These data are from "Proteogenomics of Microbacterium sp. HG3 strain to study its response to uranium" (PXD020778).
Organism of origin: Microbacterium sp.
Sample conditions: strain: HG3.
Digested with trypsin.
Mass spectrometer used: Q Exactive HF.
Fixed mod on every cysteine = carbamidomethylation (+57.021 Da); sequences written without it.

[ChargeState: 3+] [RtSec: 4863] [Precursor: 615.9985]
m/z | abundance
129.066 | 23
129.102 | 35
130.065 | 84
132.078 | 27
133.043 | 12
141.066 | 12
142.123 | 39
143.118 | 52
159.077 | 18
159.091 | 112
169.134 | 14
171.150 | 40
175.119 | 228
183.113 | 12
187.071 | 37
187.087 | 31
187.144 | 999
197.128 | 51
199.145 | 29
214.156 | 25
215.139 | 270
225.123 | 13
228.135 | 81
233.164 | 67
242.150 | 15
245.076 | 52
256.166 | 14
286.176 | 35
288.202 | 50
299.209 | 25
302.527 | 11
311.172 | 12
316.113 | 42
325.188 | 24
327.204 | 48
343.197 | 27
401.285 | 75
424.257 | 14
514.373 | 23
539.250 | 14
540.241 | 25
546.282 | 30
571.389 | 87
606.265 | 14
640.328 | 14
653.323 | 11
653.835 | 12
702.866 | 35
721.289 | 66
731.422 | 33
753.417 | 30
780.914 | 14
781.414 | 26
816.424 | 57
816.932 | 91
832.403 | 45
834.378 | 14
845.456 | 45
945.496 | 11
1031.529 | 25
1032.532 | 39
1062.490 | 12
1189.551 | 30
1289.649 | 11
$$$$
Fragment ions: y1 +R = 175.119, y9(2+) = 546.282, y12(2+) +VVD = 702.866, y14(2+) +GV = 780.914, y15(2+) +A = 816.424, b2 +TL = 215.139, b3 +A = 286.176, b4 +G = 343.197, y7-17 = 832.403, y8-17 = 945.496, y10-17 = 1189.551, b2-18 = 197.128, b4-18 = 325.188, b5-18 = 424.257, a2 = 187.144, int(AG) = 129.066, int(VV-28) = 171.150, int(VV) = 199.145, int(AGV) = 228.135, int(DE) = 245.076, int(GVV) = 256.166, int(AGVV) = 327.204, y14(2+) iso1 = 781.414, y15(2+) iso1 = 816.932
Hits:
1. TLAGVVVDELGGFRQER: 0.90
Modifications: none
Calculated monoisotopic mass: 1844.9745 Da
Share of listed intensity explained: 64%
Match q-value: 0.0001
From protein: Heat-inducible transcription repressor HrcA (hrcA, A0AAJ5VDX5)
Measured neutral mass: 1844.974 Da
Residues the ladder does not order: T1-L2, V6-D8, E9-E16
Probably mixed in: QLDEAWAGENCGLLLR, 3+, precursor 615.64. Ions: b2 = 242.150, y2 = 288.202, y3 = 401.285, y4 = 514.373, y5 = 571.389, y6 = 731.422, y9 = 1031.529